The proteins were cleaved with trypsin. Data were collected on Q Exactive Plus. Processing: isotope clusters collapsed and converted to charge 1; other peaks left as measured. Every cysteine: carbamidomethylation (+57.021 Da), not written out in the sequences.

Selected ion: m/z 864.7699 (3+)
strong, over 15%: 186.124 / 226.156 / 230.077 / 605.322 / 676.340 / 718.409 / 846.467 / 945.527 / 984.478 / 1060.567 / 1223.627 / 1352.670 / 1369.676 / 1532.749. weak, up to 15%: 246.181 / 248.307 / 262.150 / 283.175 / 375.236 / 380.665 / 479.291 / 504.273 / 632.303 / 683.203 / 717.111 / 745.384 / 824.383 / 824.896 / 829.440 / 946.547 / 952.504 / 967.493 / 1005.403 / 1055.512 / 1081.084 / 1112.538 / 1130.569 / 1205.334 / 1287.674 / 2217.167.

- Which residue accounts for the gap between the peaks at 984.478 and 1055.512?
  The observed gap, 71.034, agrees with the residue mass of alanine (A), 71.037.

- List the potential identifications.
  DNFGPKPVEAGKEYDVQITEISR
Confidence in the match: secure

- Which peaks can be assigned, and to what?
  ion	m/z
int GK	186.124
int PK	226.156
b2	230.077
y2	262.150
int GPK	283.175
y3	375.236
y4	504.273
y5	605.322
b13-H2O²⁺	676.340
y6	718.409
b15²⁺	824.383
y7-NH3	829.440
y7	846.467
y8	945.527
y17²⁺	967.493
b9	984.478
b10	1055.512
y9	1060.567
b11	1112.538
y10	1223.627
y11	1352.670
b13	1369.676
b14	1532.749

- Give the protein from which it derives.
  TRAM domain-containing protein (NVIE_003690, A0A060HGU0), residues 12 to 34.